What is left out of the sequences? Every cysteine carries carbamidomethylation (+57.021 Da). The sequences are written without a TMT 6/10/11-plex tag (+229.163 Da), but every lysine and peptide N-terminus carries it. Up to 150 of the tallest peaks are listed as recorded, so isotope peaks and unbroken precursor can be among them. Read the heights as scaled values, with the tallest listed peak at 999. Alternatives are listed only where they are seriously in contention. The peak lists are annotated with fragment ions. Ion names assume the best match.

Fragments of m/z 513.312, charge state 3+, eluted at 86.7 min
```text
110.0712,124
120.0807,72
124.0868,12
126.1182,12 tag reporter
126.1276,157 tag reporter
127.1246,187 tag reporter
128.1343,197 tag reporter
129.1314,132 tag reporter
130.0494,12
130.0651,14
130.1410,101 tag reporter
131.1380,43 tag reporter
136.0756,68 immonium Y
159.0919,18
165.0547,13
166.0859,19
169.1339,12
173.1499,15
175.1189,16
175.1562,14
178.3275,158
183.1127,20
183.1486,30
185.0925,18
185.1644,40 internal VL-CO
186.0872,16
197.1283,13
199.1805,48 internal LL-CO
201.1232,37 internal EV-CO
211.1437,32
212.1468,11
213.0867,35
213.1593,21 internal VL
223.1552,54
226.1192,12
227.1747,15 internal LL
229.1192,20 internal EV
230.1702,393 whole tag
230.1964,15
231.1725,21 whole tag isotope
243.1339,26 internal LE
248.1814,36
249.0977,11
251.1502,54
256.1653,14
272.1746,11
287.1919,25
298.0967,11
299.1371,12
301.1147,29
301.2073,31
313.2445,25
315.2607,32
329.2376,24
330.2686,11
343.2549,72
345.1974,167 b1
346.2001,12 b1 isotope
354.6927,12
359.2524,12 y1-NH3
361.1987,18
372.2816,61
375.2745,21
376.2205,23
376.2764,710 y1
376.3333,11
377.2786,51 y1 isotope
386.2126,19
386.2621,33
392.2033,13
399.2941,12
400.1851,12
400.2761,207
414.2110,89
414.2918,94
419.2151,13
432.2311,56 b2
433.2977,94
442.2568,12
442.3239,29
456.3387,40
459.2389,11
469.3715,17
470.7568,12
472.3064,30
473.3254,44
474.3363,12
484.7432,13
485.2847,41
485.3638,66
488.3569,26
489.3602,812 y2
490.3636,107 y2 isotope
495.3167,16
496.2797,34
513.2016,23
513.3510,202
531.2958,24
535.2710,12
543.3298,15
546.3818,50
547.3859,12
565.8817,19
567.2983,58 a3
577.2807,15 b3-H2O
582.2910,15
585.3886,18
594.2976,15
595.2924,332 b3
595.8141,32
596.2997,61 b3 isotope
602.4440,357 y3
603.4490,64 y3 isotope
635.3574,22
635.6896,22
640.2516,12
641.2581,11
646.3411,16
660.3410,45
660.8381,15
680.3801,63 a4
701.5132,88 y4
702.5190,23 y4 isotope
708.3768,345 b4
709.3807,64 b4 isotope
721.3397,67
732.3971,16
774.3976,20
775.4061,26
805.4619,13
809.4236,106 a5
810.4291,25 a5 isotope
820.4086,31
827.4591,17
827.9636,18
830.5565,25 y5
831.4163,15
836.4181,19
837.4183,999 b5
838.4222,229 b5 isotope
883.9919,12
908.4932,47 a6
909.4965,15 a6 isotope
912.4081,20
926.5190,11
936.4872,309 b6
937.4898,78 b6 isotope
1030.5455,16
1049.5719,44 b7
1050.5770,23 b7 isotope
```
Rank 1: N[Deamidated]SYLEVLLK
ID confidence: 99%
Modifications: deamidation on N1
Molecular formula: C66[13C]8H122N12[15N]2O20
Theoretical neutral mass: 1536.9169 Da
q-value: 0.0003
Organism: Homo sapiens

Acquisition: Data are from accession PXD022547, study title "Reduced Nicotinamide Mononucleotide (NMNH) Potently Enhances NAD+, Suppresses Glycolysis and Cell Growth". Organism of origin: Homo sapiens. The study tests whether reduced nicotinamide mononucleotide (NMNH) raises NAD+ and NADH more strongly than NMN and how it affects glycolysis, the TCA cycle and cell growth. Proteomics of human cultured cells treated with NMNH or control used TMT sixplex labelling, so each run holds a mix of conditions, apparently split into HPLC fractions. Conditions of this sample: material: cultured cells. The protease used was trypsin. Which instrument and fragmentation? Orbitrap Fusion Lumos and HCD.